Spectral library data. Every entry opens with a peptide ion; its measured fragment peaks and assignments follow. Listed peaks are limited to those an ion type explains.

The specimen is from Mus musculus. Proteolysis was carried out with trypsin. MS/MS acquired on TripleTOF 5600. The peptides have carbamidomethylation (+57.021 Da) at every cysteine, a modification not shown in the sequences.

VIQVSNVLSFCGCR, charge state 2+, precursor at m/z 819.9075
> 1426.648;27 y12
> 1409.631;11 y12-NH3
> 1408.652;4 y12-H2O
> 1298.587;61 y11
> 1281.573;7 y11-NH3
> 1199.519;100 y10
> 1112.496;45 y9
> 1087.603;5 b10
> 998.453;27 y8
> 940.546;6 b9
> 922.552;4 b9-H2O
> 899.388;99 y7
> 853.505;8 b8
> 811.396;9 parent-NH3(2+)
> 786.307;68 y6
> 740.435;33 b7
> 713.841;15 y12(2+)
> 699.278;28 y5
> 624.342;10 b6-NH3
> 623.363;6 b6-H2O
> 552.202;17 y4
> 440.289;13 b4
> 392.173;11 y3
> 341.222;51 b3
> 335.149;6 y2
> 228.133;4 internal QV
> 185.162;8 a2
Assignment confidence: high, 99%

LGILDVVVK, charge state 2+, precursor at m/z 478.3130
> 842.530;100 y8
> 809.520;4 b8
> 785.515;35 y7
> 710.453;2 b7
> 672.424;92 y6
> 611.367;4 b6
> 559.347;38 y5
> 444.322;13 y4
> 393.264;15 y7(2+)
> 345.253;6 y3
> 328.189;10 internal LDV
> 314.172;8 internal DVV
> 284.194;21 b3
> 256.203;3 a3
> 246.181;14 y2
> 228.170;3 y2-H2O
> 227.175;4 internal IL
> 171.114;10 b2
> 143.116;3 a2
> 129.104;2 y1-H2O
Assignment confidence: high, 99%

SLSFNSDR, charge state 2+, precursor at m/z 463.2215
> 725.321;100 y6
> 707.315;3 y6-H2O
> 638.292;17 y5
> 491.220;18 y4
> 474.194;4 y4-NH3
> 454.212;6 parent-H2O(2+)
> 273.120;2 y2-NH3
> 201.121;11 b2
> 175.120;3 y1
> 173.127;21 a2
Assignment confidence: high, 99%